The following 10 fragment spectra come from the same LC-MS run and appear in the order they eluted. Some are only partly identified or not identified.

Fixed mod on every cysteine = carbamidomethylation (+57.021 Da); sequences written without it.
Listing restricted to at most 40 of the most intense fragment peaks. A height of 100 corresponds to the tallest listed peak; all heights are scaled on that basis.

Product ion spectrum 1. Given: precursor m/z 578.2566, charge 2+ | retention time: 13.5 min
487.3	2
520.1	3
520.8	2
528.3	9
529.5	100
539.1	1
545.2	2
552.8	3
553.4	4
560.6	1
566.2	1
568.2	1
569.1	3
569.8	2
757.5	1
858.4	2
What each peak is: 528.3 y(4); 487.3 y(5)-H3PO4; 858.4 y(8)-H3PO4; 553.4 b(5)-H2O; 529.5 prec-H3PO4(2+); 569.1 prec-H2O(2+)
Candidate: AKEELGEGS(ph)R
Posterior probability: 0.90
Formula: C43H75N14O21P; Precursor mass error: +1.5 ppm; Share of listed intensity explained: 87%; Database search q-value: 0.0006; Species: Mus musculus; Residues whose order the peaks leave open: A1-G6, E7-R10

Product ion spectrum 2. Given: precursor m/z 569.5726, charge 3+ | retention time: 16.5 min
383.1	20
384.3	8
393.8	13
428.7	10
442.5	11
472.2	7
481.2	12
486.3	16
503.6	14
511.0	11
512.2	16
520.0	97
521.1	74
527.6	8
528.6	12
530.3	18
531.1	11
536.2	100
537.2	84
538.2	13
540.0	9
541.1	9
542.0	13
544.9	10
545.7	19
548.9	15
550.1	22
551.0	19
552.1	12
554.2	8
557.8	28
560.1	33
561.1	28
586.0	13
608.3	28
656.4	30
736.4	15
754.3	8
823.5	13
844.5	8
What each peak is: 608.3 y(6); 736.4 y(7) +Q; 823.5 y(8) +S; 548.9 y(10)(2+) +CL; 486.3 b(8)(2+); 586.0 b(10)(2+) +QA; 754.3 b(6)-NH3; 393.8 b(7)-H3PO4(2+)
Candidate: ARS(ph)SECLSQASESSK
Posterior probability: 0.50
Not ruled out: ARSS(ph)ECLSQASESSK (prob. 0.40)
Species: Mus musculus

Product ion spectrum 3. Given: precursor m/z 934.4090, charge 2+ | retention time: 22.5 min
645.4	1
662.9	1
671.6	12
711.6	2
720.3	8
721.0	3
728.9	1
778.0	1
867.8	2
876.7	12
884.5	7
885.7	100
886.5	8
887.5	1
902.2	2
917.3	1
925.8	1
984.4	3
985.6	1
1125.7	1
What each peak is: 984.4 y(10); 720.3 y(14)(2+); 884.5 b(8); 645.4 y(7)-H3PO4; 671.6 y(14)-H3PO4(2+); 885.7 prec-H3PO4(2+); 985.6 y(10) iso1
Candidate: IAEDPSRDGPSPTS(ph)GSSK
Posterior probability: 0.20
Not ruled out: IAEDPSRDGPSPTSGSS(ph)K (prob. 0.20); IAEDPSRDGPSPTSGS(ph)SK (prob. 0.20); IAEDPSRDGPS(ph)PTSGSSK (prob. 0.15); another sequence or form (prob. 0.25)

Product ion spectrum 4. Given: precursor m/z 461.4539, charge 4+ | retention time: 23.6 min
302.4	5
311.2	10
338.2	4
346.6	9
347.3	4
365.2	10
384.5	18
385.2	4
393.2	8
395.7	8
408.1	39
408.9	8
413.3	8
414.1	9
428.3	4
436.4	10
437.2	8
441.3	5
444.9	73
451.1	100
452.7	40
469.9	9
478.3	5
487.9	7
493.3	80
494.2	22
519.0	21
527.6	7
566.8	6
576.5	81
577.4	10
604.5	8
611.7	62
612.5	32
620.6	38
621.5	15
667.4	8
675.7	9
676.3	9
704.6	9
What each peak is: 365.2 y(3) +MSK; 436.4 y(4) +A; 493.3 y(5) +G; 311.2 y(6)(2+) +Q; 519.0 b(9)(2+); 576.5 b(10)(2+) +D; 611.7 b(11)(2+) +A; 675.7 b(12)(2+) +Q; 451.1 b(12)(3+); 704.6 b(13)(2+) +G; 527.6 b(10)-H3PO4(2+); 469.9 b(9)-H3PO4(2+) or b(13)(3+); 494.2 y(5) iso1
Candidate: KRHS(ph)GDFGADAQGAMSK
Posterior probability: 0.90
Formula: C72H116N25O28PS; Precursor mass error: -0.8 ppm; Share of listed intensity explained: 52%; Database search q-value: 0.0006; Species: Mus musculus; Residues whose order the peaks leave open: K1-A9, M15-K17

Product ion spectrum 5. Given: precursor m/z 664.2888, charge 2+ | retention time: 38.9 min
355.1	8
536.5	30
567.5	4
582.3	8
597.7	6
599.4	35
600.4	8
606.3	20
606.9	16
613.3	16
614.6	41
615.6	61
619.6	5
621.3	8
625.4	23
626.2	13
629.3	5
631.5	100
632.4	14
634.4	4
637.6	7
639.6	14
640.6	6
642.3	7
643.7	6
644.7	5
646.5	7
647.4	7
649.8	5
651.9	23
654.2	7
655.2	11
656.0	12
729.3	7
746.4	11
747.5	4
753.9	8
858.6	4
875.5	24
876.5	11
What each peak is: 599.4 y(5); 746.4 y(6) +M(ox); 875.5 y(7) +E; 536.5 y(9)-H2O(2+); 355.1 b(4)-H3PO4; 631.5 b(6)-H3PO4; 615.6 prec-H3PO4(2+); 655.2 prec-H2O(2+); 600.4 y(5) iso1; 632.4 b(6)-H3PO4 iso1; 747.5 y(6) iso1; 876.5 y(7) iso1
Candidate: AS(ph)TIEM(ox)PQQAR
Posterior probability: 0.55
Not ruled out: AST(ph)IEM(ox)PQQAR (prob. 0.35)
Species: Mus musculus

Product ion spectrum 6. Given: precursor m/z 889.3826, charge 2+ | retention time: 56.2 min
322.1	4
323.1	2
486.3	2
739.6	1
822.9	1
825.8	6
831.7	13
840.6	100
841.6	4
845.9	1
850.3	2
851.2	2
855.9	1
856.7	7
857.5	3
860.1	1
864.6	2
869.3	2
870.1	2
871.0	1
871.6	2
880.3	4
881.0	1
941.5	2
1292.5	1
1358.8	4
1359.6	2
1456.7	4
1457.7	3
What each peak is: 322.1 y(2) +FR; 486.3 b(4); 1456.7 b(14); 1358.8 b(14)-H3PO4; 840.6 prec-H3PO4(2+); 880.3 prec-H2O(2+); 1359.6 b(14)-H3PO4 iso1; 1457.7 b(14) iso1
Candidate: SLERPSS(ph)SASMAGDFR
Posterior probability: 0.45
Not ruled out: SLERPS(ph)SSASMAGDFR (prob. 0.35); SLERPSSSAS(ph)MAGDFR (prob. 0.05); another sequence or form (prob. 0.15)
Species: Mus musculus

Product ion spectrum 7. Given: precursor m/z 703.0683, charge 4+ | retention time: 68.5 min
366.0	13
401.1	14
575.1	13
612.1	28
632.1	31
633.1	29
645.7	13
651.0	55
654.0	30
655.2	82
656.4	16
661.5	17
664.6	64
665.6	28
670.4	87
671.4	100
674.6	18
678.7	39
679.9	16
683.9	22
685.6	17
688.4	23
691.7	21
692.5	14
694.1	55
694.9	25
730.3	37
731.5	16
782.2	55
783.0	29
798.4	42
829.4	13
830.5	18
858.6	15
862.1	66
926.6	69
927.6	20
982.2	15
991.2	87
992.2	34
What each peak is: 651.0 y(11)(2+); 782.2 y(13)(2+) +YV; 862.1 y(14)(2+) +C; 926.6 y(15)(2+) +E; 991.2 y(16)(2+) +E; 694.1 y(17)(3+) +V; 858.6 y(22)(3+); 730.3 b(7); 829.4 b(8) +V; 982.2 y(16)-H2O(2+); 366.0 b(7)(2+) or b(8)-H3PO4(2+); 575.1 y(14)(3+) or b(11)-H3PO4(2+); 678.7 prec-H3PO4(4+)
Candidate: VHT(ph)PSGAVEECYVSELDSDKHTIR
Posterior probability: 0.60
Not ruled out: VHTPS(ph)GAVEECYVSELDSDKHTIR (prob. 0.30)
Species: Mus musculus

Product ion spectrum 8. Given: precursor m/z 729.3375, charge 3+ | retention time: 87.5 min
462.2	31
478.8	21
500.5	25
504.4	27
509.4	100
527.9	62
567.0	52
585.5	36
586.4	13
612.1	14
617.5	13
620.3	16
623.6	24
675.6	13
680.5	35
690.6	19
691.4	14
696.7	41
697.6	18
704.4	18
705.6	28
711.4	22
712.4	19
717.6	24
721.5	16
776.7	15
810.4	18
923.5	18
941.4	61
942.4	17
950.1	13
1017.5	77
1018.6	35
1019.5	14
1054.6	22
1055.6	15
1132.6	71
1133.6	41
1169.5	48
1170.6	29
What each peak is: 504.4 y(4); 617.5 y(5) +L; 704.4 y(6) +S; 1017.5 y(9) +PDT; 509.4 y(9)(2+); 1132.6 y(10) +D; 567.0 y(10)(2+); 623.6 y(11)(2+) +I; 941.4 b(9); 1054.6 b(10) +I; 527.9 b(10)(2+); 1169.5 b(11) +D; 585.5 b(11)(2+); 950.1 b(18)(2+); 810.4 b(8)-H2O; 923.5 b(9)-H2O; 478.8 b(10)-H3PO4(2+); 696.7 prec-H3PO4(3+); 942.4 b(9) iso1; 1018.6 y(9) iso1; 1055.6 b(10) iso1; 1133.6 y(10) iso1; 1170.6 b(11) iso1
Candidate: RGS(ph)GDTSSLIDPDTSLSELR
Posterior probability: 0.35
Not ruled out: RGSGDTS(ph)SLIDPDTSLSELR (prob. 0.30); RGSGDT(ph)SSLIDPDTSLSELR (prob. 0.15); RGSGDTSS(ph)LIDPDTSLSELR (prob. 0.10)
Species: Mus musculus

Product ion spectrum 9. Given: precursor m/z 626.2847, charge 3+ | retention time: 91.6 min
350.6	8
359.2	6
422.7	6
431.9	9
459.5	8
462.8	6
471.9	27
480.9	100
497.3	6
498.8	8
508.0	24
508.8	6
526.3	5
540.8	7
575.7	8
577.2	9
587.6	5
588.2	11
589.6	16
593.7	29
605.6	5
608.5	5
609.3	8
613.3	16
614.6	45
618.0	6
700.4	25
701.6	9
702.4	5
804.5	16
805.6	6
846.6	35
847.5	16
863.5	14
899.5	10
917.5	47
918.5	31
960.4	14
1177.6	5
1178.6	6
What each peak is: 359.2 y(3) +PSR; 526.3 y(4) +S(ph); 613.3 y(5) +S; 700.4 y(6) +S; 863.5 y(7) +Y; 960.4 y(8) +P; 480.9 y(8)(2+); 804.5 b(7); 917.5 b(8) +L; 459.5 b(8)(2+); 508.0 b(9)(2+) +P; 1177.6 b(10) +Y; 589.6 b(10)(2+); 431.9 y(8)-H3PO4(2+); 471.9 y(8)-H2O(2+); 899.5 b(8)-H2O; 498.8 b(9)-H2O(2+); 593.7 prec-H3PO4(3+); 805.6 b(7) iso1; 918.5 b(8) iso1
Candidate: TPVDYIDLPYSSS(ph)PSR
Posterior probability: 0.80
Not ruled out: another sequence or form (prob. 0.20)

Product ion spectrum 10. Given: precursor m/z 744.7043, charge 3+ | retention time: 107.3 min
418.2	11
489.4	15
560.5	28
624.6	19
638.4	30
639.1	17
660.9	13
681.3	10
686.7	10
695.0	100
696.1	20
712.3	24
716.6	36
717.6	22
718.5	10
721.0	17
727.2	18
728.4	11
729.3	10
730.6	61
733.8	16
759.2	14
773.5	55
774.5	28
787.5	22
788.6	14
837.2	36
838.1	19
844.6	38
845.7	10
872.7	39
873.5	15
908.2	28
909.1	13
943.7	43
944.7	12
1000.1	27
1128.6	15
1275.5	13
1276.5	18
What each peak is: 418.2 y(4); 489.4 y(5) +A; 560.5 y(6) +A; 716.6 y(8) +GV; 773.5 y(9) +G; 844.6 y(10) +A; 1128.6 b(10); 1275.5 b(11) +F; 638.4 b(11)(2+); 695.0 b(12)(2+) +L; 730.6 b(13)(2+) +A; 759.2 b(14)(2+) +G; 837.2 b(16)(2+) +GV; 872.7 b(17)(2+) +A; 908.2 b(18)(2+) +A; 943.7 b(19)(2+) +A; 1000.1 b(20)(2+) +I; 787.5 b(8)-H3PO4 or b(15)(2+); 712.3 prec-H3PO4(3+); 717.6 y(8) iso1; 774.5 y(9) iso1; 845.7 y(10) iso1
Candidate: (ac)-TDAAVS(ph)FAKDFLAGGVAAAISK
Posterior probability: 0.70
Not ruled out: (ac)-T(ph)DAAVSFAKDFLAGGVAAAISK (prob. 0.25); TDAAVS(ph)FAK(ac)DFLAGGVAAAISK (prob. 0.05)
Species: Mus musculus

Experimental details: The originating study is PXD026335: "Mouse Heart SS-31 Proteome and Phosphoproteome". Biological source: Mus musculus. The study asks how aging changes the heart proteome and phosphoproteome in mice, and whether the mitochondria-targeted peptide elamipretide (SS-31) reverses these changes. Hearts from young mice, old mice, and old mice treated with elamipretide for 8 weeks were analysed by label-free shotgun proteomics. Conditions of this sample: material: heart; extract: phosphopeptide enrichment (Fe-IMAC); method: LTQ Orbitrap Velos, CID ion trap MS/MS. The proteins had been digested by trypsin. For these spectra the fragmentation method was CID. The fragment scans are low resolution (about ±0.5 m/z).